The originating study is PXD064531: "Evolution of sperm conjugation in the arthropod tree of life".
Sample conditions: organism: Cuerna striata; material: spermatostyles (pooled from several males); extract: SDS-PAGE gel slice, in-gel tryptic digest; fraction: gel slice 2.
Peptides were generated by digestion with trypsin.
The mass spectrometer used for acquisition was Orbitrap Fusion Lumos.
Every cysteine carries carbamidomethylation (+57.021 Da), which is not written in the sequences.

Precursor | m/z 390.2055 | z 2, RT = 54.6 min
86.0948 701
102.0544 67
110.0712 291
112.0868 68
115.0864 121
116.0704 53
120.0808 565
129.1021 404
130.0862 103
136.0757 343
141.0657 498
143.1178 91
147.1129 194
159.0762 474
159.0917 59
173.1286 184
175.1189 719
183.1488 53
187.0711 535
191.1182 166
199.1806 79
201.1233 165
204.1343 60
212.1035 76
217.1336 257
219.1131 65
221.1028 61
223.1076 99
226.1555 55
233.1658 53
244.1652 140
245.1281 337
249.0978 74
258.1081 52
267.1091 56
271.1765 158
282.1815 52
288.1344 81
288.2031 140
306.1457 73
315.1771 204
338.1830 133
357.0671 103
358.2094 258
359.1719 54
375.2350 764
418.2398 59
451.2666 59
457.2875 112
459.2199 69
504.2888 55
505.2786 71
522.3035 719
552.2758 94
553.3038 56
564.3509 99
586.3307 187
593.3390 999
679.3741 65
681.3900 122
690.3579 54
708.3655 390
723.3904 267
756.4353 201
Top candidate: ADAFSLR (secure)
PTMs: none
Formula: C34H54N10O11
Theoretical neutral mass: 778.3974 Da
Bond coverage: 6 of 6
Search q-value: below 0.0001
Observed mass: 778.396 Da
Identified fragments: imm(L/I) 86.09, imm(R-NH3) 112.09, imm(F) 120.08, a2 159.08, int(SL-CO) 173.13, y1 175.12, b2 187.07, int(AF-CO) 191.12, int(SL) 201.12, int(AF) 219.11, b3 258.11, y2-NH3 271.18, int(AFS-H2O) 288.13, y2 288.20, int(AFS) 306.15, y3-NH3 358.21, y3 375.24, y4-H2O 504.29, y4-NH3 505.28, y4 522.30, y5 593.34, y6-H2O 690.36, y6 708.37